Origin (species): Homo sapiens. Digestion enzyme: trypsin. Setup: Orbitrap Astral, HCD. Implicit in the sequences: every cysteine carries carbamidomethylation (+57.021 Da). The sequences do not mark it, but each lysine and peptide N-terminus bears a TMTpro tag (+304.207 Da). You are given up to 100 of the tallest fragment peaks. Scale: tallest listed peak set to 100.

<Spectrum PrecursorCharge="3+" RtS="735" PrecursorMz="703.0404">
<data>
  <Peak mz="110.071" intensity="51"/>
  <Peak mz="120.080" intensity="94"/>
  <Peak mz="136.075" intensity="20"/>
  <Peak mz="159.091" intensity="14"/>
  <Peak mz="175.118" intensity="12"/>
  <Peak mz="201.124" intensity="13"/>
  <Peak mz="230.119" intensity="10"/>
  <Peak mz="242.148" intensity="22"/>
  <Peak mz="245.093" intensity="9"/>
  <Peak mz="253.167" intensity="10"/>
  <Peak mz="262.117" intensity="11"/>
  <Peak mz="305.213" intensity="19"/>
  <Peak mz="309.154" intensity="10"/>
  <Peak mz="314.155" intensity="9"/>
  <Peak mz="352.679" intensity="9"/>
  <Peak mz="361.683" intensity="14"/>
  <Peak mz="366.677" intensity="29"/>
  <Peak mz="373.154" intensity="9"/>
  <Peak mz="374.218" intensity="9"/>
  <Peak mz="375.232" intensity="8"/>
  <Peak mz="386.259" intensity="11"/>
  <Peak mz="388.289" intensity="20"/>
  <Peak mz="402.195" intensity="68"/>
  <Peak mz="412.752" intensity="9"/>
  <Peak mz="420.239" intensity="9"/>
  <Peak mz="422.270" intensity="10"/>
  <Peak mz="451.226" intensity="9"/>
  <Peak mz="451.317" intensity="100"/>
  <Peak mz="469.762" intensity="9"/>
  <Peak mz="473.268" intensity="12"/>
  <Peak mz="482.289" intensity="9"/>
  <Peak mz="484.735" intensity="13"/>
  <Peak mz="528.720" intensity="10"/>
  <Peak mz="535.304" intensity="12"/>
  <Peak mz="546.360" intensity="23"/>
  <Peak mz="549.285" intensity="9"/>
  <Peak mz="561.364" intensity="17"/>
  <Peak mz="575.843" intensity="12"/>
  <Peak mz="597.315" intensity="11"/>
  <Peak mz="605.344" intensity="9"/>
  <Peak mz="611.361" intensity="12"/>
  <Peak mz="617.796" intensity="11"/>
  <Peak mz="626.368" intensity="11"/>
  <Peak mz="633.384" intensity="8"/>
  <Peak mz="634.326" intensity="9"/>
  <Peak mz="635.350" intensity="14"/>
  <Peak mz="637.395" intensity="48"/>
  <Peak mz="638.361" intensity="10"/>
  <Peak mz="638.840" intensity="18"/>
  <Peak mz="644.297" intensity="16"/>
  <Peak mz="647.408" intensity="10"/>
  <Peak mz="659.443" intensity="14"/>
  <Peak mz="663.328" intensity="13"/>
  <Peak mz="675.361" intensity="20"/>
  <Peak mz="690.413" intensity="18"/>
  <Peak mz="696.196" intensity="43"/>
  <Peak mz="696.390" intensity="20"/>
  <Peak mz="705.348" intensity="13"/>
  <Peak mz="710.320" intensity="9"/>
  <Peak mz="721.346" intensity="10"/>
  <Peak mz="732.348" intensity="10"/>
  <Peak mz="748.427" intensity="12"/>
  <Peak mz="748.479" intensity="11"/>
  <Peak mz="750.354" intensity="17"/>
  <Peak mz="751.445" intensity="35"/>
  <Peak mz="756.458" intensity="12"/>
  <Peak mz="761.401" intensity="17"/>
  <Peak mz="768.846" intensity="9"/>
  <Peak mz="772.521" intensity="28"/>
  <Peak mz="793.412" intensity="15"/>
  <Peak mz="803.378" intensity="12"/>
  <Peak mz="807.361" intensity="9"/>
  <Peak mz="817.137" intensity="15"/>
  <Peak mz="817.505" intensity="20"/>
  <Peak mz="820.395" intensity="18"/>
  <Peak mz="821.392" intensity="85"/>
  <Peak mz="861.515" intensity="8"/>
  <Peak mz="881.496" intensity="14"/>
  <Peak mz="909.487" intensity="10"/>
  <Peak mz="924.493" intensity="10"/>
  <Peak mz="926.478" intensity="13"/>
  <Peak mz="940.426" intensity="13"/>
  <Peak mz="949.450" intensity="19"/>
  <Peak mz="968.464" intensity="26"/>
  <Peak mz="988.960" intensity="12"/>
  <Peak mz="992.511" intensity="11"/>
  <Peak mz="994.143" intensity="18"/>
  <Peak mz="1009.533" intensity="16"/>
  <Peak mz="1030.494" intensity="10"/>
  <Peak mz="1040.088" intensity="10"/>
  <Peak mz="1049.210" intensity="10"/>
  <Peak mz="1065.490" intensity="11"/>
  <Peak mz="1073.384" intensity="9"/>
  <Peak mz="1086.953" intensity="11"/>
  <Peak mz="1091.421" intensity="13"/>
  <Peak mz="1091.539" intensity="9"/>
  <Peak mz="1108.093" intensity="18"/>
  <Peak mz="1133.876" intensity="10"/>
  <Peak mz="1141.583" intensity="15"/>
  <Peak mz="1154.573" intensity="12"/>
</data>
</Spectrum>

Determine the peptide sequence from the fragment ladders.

With a charge of 3+, the precursor at m/z 703.0404 amounts to 2106.099 Da as a neutral molecule.

The y series is read from the C-terminus and starts from water plus a proton (19.018):
y1 451.317: +432.299 = K(+304.21)
y2 637.395: +186.078 = W
y3 751.445: +114.050 = N
MH+ - last y ion: 1355.66 = residues not identified by this step

With a proton (1.007) as the starting point, the b ladder from the N-terminus reads:
b1 420.239: +419.232 = D with the terminal +304.21
b2 549.285: +129.046 = E
b3 663.328: +114.043 = N
b4 750.354: +87.026 = S
b5 821.392: +71.038 = A
b6 968.464: +147.072 = F

Given the precursor mass, the b ion at 968.464 and the y ion at 751.445 break bonds that are 388.20 apart: residues not identified by this step

Reading, N- to C-terminus: DENSAF[388.20 Da]NWK (unresolved stretches are given as masses).

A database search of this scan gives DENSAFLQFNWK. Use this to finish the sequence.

- LQF: calculated 388.211, observed 388.20
Total: 2106.103 Da calculated, 2106.099 Da from the precursor.

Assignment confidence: near certain
Peak labels: 451.317 [y1] | 637.395 [y2] | 751.445 [y3] | 420.239 [b1] | 549.285 [b2] | 663.328 [b3] | 750.354 [b4] | 821.392 [b5] | 968.464 [b6] | 1009.533 [y5-NH3] | 635.350 [y7-NH3²⁺] | 732.348 [b4-H2O] | 803.378 [b5-H2O] | 120.080 [immonium F] | 159.091 [immonium W] | 305.213 [cleaved tag]